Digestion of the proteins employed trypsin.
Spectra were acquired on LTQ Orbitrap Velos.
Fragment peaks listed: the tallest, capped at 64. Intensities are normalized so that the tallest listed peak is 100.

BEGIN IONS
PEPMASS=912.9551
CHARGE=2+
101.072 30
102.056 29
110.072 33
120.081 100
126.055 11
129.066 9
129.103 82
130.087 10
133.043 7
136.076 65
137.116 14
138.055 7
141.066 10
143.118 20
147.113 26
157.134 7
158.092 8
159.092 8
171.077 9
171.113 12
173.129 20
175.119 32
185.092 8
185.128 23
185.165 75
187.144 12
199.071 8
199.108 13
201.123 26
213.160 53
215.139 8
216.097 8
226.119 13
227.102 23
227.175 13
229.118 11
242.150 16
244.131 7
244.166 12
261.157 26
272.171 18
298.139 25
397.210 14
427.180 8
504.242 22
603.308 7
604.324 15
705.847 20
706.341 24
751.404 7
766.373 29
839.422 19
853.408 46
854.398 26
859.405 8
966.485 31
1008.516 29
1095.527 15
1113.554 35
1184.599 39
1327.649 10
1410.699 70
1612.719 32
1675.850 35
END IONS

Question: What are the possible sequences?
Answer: VLSDPEAFISYVGADNK
Reliability: 99%

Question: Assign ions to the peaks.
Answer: imm F 120.081, y1-18 129.103, a2 185.165, y13 1410.699, imm Y 136.076, b2 213.160, y8 853.408, y11 1184.599, y10 1113.554, y15 1612.719, y9 966.485, internal-GA-28 101.072, imm E 102.056, y7 766.373, internal-LS 201.123, y1 147.113, y16-18(2+) 854.398, y2 261.157, internal-PEA 298.139, internal-PE 227.102, y5 504.242, internal-LS-28 173.129, y13(2+) 705.847, y10-18 1095.527, b4-18 397.210, internal-PE-28 199.108, y1-17 130.087, internal-GA 129.066, b8 859.405, y2-17 244.131, y6 603.308